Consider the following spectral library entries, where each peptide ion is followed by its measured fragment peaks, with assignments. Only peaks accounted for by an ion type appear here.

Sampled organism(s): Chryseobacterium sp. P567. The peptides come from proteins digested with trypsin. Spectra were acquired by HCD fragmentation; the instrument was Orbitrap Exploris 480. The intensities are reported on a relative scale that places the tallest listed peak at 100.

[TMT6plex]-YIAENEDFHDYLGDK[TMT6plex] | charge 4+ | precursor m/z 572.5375
110.071 Th, 58 <H immonium>; 120.081 Th, 26 <F immonium>; 136.076 Th, 18 <Y immonium>; 145.061 Th, 4 <internal GD-CO>; 173.056 Th, 5 <internal GD>; 201.087 Th, 4 <internal AE>; 226.082 Th, 5 <internal EN-H2O>; 230.170 Th, 32 <intact tag>;
244.092 Th, 4 <internal EN>; 246.155 Th, 5 <y2++>; 253.093 Th, 21 <internal HD>; 285.134 Th, 9 <internal FH>; 359.120 Th, 3 <internal NED>; 365.239 Th, 7 <a1+>; 376.275 Th, 71 <y1+>; 393.233 Th, 39 <b1+>;
400.161 Th, 16 <internal DFH>; 478.322 Th, 10 <a2+>; 491.302 Th, 28 <y2+>; 506.317 Th, 62 <b2+>; 515.189 Th, 7 <internal DFHD>; 538.782 Th, 9 <y7++>; 548.323 Th, 100 <y3+>; 577.354 Th, 57 <b3+>;
661.406 Th, 18 <y4+>; 674.822 Th, 6 <b9++>; 678.402 Th, 6 <a4+>; 706.396 Th, 28 <b4+>; 723.329 Th, 6 <b10-H2O++>; 723.823 Th, 25 <b10-NH3++>; 732.335 Th, 44 <b10++>; 791.365 Th, 5 <y11++>;
813.865 Th, 4 <b11++>; 820.439 Th, 8 <b5+>; 824.470 Th, 15 <y5+>; 939.497 Th, 18 <y6+>; 949.482 Th, 3 <b6+>; 1047.483 Th, 7 <b7-NH3+>; 1064.507 Th, 16 <b7+>; 1076.558 Th, 4 <y7+>;
1194.551 Th, 5 <b8-NH3+>; 1211.575 Th, 11 <b8+>
Match confidence: almost certain, 99%

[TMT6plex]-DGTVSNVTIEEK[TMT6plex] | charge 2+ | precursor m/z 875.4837
230.170 Th, 100 <intact tag>; 345.197 Th, 49 <b1+>; 376.276 Th, 64 <y1+>; 402.220 Th, 15 <b2+>; 475.271 Th, 17 <a3+>; 485.257 Th, 4 <b3-H2O+>; 487.307 Th, 4 <y2-H2O+>; 503.266 Th, 56 <b3+>;
505.318 Th, 56 <y2+>; 574.339 Th, 22 <a4+>; 584.324 Th, 5 <b4-H2O+>; 602.334 Th, 46 <b4+>; 616.350 Th, 5 <y3-H2O+>; 634.360 Th, 57 <y3+>; 661.370 Th, 5 <a5+>; 671.356 Th, 5 <b5-H2O+>;
689.366 Th, 26 <b5+>; 747.444 Th, 31 <y4+>; 775.412 Th, 10 <a6+>; 785.398 Th, 8 <b6-H2O+>; 803.408 Th, 61 <b6+>; 830.478 Th, 4 <y5-H2O+>; 848.491 Th, 68 <y5+>; 866.479 Th, 62 <parent-H2O++>;
902.476 Th, 51 <b7+>; 947.559 Th, 23 <y6+>; 985.513 Th, 16 <b8-H2O+>; 1003.524 Th, 44 <b8+>; 1044.580 Th, 4 <y7-NH3+>; 1061.601 Th, 22 <y7+>; 1088.613 Th, 5 <a9+>; 1098.597 Th, 13 <b9-H2O+>;
1116.608 Th, 25 <b9+>; 1130.625 Th, 4 <y8-H2O+>; 1148.635 Th, 57 <y8+>; 1245.651 Th, 32 <b10+>; 1247.703 Th, 19 <y9+>; 1348.757 Th, 6 <y10+>; 1374.694 Th, 24 <b11+>; 1405.772 Th, 28 <y11+>
Match confidence: almost certain, 99%

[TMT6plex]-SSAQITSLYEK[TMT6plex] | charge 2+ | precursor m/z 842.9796
136.076 Th, 7 <Y immonium>; 230.170 Th, 100 <intact tag>; 289.207 Th, 6 <a1+>; 317.202 Th, 16 <b1+>; 376.275 Th, 44 <y1+>; 404.235 Th, 8 <b2+>; 447.277 Th, 6 <a3+>; 475.271 Th, 15 <b3+>;
505.316 Th, 14 <y2+>; 575.334 Th, 9 <a4+>; 603.330 Th, 38 <b4+>; 668.382 Th, 18 <y3+>; 688.420 Th, 8 <a5+>; 716.414 Th, 21 <b5+>; 817.463 Th, 10 <b6+>; 868.497 Th, 11 <y5+>;
904.494 Th, 8 <b7+>; 969.544 Th, 17 <y6+>; 1017.579 Th, 6 <b8+>; 1018.583 Th, 7 <b8+ M+1>
Match confidence: almost certain, 99%

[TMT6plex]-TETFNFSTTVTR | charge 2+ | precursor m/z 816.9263
120.081 Th, 36 <F immonium>; 175.119 Th, 57 <y1+>; 230.170 Th, 100 <intact tag>; 259.140 Th, 20 <y2-NH3+>; 303.223 Th, 12 <a1+>; 331.217 Th, 22 <b1+>; 460.261 Th, 27 <b2+>; 476.281 Th, 8 <y4+>;
561.306 Th, 19 <b3+>; 664.360 Th, 13 <y6+>; 708.373 Th, 17 <b4+>; 807.918 Th, 43 <parent-H2O++>; 811.430 Th, 13 <y7+>; 822.417 Th, 44 <b5+>; 925.470 Th, 10 <y8+>; 969.483 Th, 14 <b6+>;
1056.512 Th, 13 <b7+>; 1072.537 Th, 17 <y9+>; 1157.557 Th, 9 <b8+>; 1173.586 Th, 31 <y10+>; 1240.598 Th, 9 <b9-H2O+>; 1258.607 Th, 17 <b9+>; 1302.627 Th, 21 <y11+>
Match confidence: almost certain, 99%

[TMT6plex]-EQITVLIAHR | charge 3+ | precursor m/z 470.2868
110.071 Th, 17 <H immonium>; 158.092 Th, 5 <y1-NH3+>; 173.128 Th, 8 <internal TV-CO>; 175.119 Th, 40 <y1+>; 201.123 Th, 4 <internal TV>; 209.103 Th, 8 <internal AH>; 230.170 Th, 11 <intact tag>; 248.653 Th, 5 <y4++>;
295.151 Th, 11 <y2-NH3+>; 305.195 Th, 4 <y5++>; 312.178 Th, 15 <y2+>; 322.187 Th, 4 <internal IAH>; 331.217 Th, 3 <a1+>; 359.213 Th, 18 <b1+>; 366.188 Th, 9 <y3-NH3+>; 383.215 Th, 57 <y3+>;
459.276 Th, 9 <a2+>; 479.272 Th, 6 <y4-NH3+>; 487.271 Th, 100 <b2+>; 496.299 Th, 72 <y4+>; 572.361 Th, 14 <a3+>; 592.357 Th, 5 <y5-NH3+>; 600.355 Th, 45 <b3+>; 609.383 Th, 68 <y5+>;
673.408 Th, 4 <a4+>; 683.392 Th, 41 <b4-H2O+>; 701.403 Th, 56 <b4+>; 708.451 Th, 33 <y6+>; 772.477 Th, 6 <a5+>; 782.459 Th, 12 <b5-H2O+>; 800.470 Th, 31 <b5+>; 809.498 Th, 16 <y7+>;
913.554 Th, 9 <b6+>
Match confidence: almost certain, 99%